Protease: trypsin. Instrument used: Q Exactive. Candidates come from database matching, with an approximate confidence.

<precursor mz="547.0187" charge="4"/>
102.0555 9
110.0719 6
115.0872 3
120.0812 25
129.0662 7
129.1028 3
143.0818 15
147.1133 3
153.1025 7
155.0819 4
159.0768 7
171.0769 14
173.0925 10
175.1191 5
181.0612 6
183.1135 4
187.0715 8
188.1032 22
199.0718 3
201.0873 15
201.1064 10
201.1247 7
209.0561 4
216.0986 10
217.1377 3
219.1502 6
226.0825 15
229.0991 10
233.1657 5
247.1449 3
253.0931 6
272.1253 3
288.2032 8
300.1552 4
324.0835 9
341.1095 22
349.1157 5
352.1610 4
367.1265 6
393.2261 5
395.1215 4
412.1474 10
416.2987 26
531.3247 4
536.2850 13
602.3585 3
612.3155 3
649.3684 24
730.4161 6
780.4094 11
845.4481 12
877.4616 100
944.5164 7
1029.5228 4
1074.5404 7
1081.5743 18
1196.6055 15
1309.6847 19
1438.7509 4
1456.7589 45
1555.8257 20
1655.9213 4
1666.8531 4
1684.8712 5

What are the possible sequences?
  ENDAAEVFIDHVDQADIRK, probability 0.99

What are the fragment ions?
{"102.0555": "a1", "110.0719": "imm(H)", "115.0872": "AA-28 internal", "120.0812": "imm(F)", "129.1028": "y1-18", "143.0818": "AA internal", "147.1133": "y1", "159.0768": "DA-28 internal", "173.0925": "AE-28 internal", "187.0715": "DA internal", "201.0873": "AE internal", "216.0986": "a2", "219.1502": "VF-28 internal", "226.0825": "b2-18", "247.1449": "VF internal", "253.0931": "DH internal", "272.1253": "AAE internal", "300.1552": "AEV internal", "341.1095": "b3-18", "352.1610": "DHV internal", "412.1474": "b4-18", "416.2987": "y3", "531.3247": "y4", "602.3585": "y5", "730.4161": "y6", "845.4481": "y7", "944.5164": "y8", "1081.5743": "y9", "1196.6055": "y10", "1309.6847": "y11", "1438.7509": "y12-18", "1456.7589": "y12", "1555.8257": "y13", "1666.8531": "y14-18", "1684.8712": "y14"}

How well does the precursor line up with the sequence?
Since the calculated m/z is 547.0185, the error works out to +0.4 ppm.

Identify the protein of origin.
Uncharacterized protein YhcB (yhcB, P54586), residues 27 to 45.

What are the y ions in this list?
y1, y3, y4, y5, y6, y7, y8, y9, y10, y11, y12, y13 and y14.